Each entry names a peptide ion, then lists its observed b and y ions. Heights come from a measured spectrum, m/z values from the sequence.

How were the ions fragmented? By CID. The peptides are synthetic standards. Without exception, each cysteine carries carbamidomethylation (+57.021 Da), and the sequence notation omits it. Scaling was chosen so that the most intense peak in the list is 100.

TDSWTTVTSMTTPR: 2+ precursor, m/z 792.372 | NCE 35
272.172  40 [y2]
304.114  5 [b3]
373.219  61 [y3]
397.197  1 [y7^2]
474.267  47 [y4]
490.193  7 [b4]
497.255  1 [y9^2]
591.241  15 [b5]
605.308  48 [y5]
640.819  9 [y11^2]
684.335  9 [y12^2]
692.289  100 [b6]
692.340  100 [y6]
741.848  2 [y13^2]
793.387  1 [y7]
892.405  79 [b8]
892.456  79 [y8]
979.437  12 [b9]
993.503  71 [y9]
1094.551  71 [y10]
1110.477  14 [b10]
1211.525  43 [b11]
1280.630  7 [y11]
1312.573  25 [b12]
1367.662  3 [y12]
1409.625  2 [b13]

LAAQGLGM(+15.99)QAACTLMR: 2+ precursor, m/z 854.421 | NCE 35
256.166  1 [b3]
306.159  7 [y2]
384.224  4 [b4]
419.243  9 [y3]
441.246  5 [b5]
520.291  22 [y4]
549.249  1 [y9^2]
554.330  10 [b6]
577.759  2 [y10^2]
611.351  3 [b7]
634.301  2 [y11^2]
662.812  8 [y12^2]
680.322  42 [y5]
726.841  36 [y13^2]
751.359  45 [y6]
758.387  12 [b8]
762.360  67 [y14^2]
797.879  8 [y15^2]
822.396  84 [y7]
886.445  9 [b9]
950.455  25 [y8]
957.482  17 [b10]
1028.519  20 [b11]
1097.490  20 [y9]
1154.511  100 [y10]
1188.550  11 [b12]
1267.596  18 [y11]
1289.598  7 [b13]
1324.617  46 [y12]
1402.682  8 [b14]
1452.676  1 [y13]
1523.713  1 [y14]
1533.722  14 [b15]

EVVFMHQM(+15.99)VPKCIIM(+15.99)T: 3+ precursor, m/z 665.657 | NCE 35
229.118  5 [b2]
267.101  24 [y2]
328.187  4 [b3]
372.181  3 [b6^2]
380.185  10 [y3]
391.201  1 [y6^2]
436.210  2 [b7^2]
439.727  17 [y7^2]
475.255  4 [b4]
489.262  4 [y8^2]
493.269  3 [y4]
509.728  15 [b8^2]
559.262  49 [b9^2]
562.779  5 [y9^2]
606.296  13 [b5]
607.788  19 [b10^2]
653.300  3 [y5]
695.338  4 [y11^2]
743.354  6 [b6]
751.851  5 [b12^2]
760.858  21 [y12^2]
781.395  2 [y6]
808.393  16 [b13^2]
834.392  26 [y13^2]
864.935  100 [b14^2]
871.413  4 [b7]
878.447  76 [y7]
883.927  30 [y14^2]
933.461  5 [y15^2]
977.516  3 [y8]
1018.448  9 [b8]
1117.517  32 [b9]
1214.570  1 [b10]
1342.665  1 [b11]

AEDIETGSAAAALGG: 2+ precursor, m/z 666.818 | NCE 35
201.087  3 [b2]
246.145  13 [y3]
316.114  11 [b3]
317.182  15 [y4]
388.219  20 [y5]
429.198  23 [b4]
459.256  23 [y6]
530.293  61 [y7]
558.241  74 [b5]
617.325  19 [y8]
659.288  15 [b6]
674.347  11 [y9]
716.310  14 [b7]
775.394  100 [y10]
803.342  52 [b8]
874.379  27 [b9]
904.437  44 [y11]
945.416  34 [b10]
1016.453  45 [b11]
1017.521  23 [y12]
1087.490  67 [b12]
1132.548  1 [y13]
1200.574  16 [b13]

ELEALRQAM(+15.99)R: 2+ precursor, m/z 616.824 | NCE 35
175.119  4 [y1]
243.134  8 [b2]
322.154  4 [y2]
372.177  5 [b3]
393.191  7 [y3]
395.721  4 [y6^2]
431.240  83 [y7^2]
443.214  6 [b4]
456.251  4 [b8^2]
495.761  9 [y8^2]
521.250  22 [y4]
552.303  100 [y9^2]
556.298  10 [b5]
677.351  2 [y5]
712.399  15 [b6]
790.435  2 [y6]
840.457  9 [b7]
861.472  1 [y7]
911.495  12 [b8]
1058.530  39 [b9]
1103.599  3 [y9]